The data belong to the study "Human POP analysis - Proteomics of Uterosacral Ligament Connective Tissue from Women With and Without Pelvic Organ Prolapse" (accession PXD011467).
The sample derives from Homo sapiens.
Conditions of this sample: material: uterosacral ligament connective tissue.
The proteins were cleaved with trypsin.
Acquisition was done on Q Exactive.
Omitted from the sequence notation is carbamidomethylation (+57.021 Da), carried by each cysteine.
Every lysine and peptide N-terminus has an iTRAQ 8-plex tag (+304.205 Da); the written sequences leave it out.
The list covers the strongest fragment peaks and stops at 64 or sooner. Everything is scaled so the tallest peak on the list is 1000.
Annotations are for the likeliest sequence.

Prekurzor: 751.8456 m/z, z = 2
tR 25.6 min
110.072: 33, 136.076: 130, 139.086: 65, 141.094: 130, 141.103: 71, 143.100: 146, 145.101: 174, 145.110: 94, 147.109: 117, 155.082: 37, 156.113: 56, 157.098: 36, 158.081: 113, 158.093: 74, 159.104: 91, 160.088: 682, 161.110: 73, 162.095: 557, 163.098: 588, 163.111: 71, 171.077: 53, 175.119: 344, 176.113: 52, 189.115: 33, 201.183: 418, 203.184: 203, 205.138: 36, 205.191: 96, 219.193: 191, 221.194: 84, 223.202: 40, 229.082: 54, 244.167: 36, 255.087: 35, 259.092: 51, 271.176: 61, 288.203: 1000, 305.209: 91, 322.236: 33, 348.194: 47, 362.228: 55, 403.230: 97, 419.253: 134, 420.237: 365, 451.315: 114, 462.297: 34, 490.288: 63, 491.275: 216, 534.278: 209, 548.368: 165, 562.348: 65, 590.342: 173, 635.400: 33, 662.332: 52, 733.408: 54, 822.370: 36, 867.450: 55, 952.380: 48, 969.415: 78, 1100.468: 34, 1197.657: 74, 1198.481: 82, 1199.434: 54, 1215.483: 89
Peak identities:
- y1 +R, 175.119
- y2 +I, 288.203
- y3 +D, 403.230
- y7, 969.415
- b1 +N, 419.253
- b2 +D, 534.278
- b3 +Q, 662.332
- b4 +C, 822.370
- b6 +YD, 1100.468
- b7 +D, 1215.483
- y1-NH3, 158.093
- y2-NH3, 271.176
- y7-NH3, 952.380
- b7-NH3, 1198.481
- imm. Y, 136.076
Ranked matches:
  NDQCYDDIR: 99%
Intensity explained: 28% | Backbone bonds with an ion: 7 of 8 | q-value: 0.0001 | Protein match: Coronin-1C (CORO1C, Q9ULV4) | Residues: 20-28 | Taxon: Homo sapiens | Measured neutral mass: 1501.677 Da